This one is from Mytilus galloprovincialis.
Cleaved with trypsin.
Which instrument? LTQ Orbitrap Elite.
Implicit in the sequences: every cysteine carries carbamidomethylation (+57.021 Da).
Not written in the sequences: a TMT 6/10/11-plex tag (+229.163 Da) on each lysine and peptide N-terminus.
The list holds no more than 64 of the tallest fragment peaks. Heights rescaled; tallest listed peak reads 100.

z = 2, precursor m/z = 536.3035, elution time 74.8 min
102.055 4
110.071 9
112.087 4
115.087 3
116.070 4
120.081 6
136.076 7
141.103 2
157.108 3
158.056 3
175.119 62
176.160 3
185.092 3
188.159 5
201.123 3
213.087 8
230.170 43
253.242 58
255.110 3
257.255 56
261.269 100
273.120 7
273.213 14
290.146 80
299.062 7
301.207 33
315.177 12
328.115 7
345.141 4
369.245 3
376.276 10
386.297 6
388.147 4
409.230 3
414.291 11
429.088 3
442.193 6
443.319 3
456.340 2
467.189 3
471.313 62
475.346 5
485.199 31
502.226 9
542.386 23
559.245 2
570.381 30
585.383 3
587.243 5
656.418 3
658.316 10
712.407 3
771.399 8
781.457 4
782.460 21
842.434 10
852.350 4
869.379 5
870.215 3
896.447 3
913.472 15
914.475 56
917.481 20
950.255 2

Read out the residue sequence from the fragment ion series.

Neutral precursor mass: 1070.592 Da, from m/z 536.3035 at charge 2+.

y series, C-terminal residue first, counted from water plus a proton (19.018):
y1 175.119: +156.101 = R
y2 290.146: +115.027 = D
y4 502.226: +212.080 = a gap that may be D + P (this step gives no order)
y 658.316: +156.090 = a gap that may be R, or G + V (this step gives no order)
y 771.399: +113.083 = L/I
MH+ minus the last y ion: 300.20 = A with the terminal +229.16

b series (read from the N-terminus; start 1.007, a proton):
b1 301.207: +300.200 = A with the terminal +229.16
b2 414.291: +113.084 = L/I
b3 471.313: +57.022 = G
b4 570.381: +99.068 = V
b6 782.460: +212.079 = a gap that may be D + P (this step gives no order)
From the last b ion up to MH+ less water: 271.13 = a gap that may be D + R (this step gives no order)

Sequence with mass gaps: ALGV[212.079]DR. Each L may be isoleucine.

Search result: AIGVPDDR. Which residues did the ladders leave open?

212.079: PD, 212.080 by calculation
Whole peptide: calculated 1070.592 Da, measured 1070.592.

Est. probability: 99%
Explained peaks: 112.087 (Imm-R-NH3) | 157.108 (y1-H2O) | 175.119 (y1) | 185.092 (internal PD-CO) | 213.087 (internal PD) | 230.170 (tag ion) | 273.120 (y2-NH3) | 273.213 (a1) | 290.146 (y2) | 301.207 (b1) | 328.115 (internal PDD) | 386.297 (a2) | 388.147 (y3-NH3) | 414.291 (b2) | 443.319 (a3) | 471.313 (b3) | 485.199 (y4-NH3) | 502.226 (y4) | 542.386 (a4) | 570.381 (b4) | 658.316 (y6) | 771.399 (y7) | 782.460 (b6)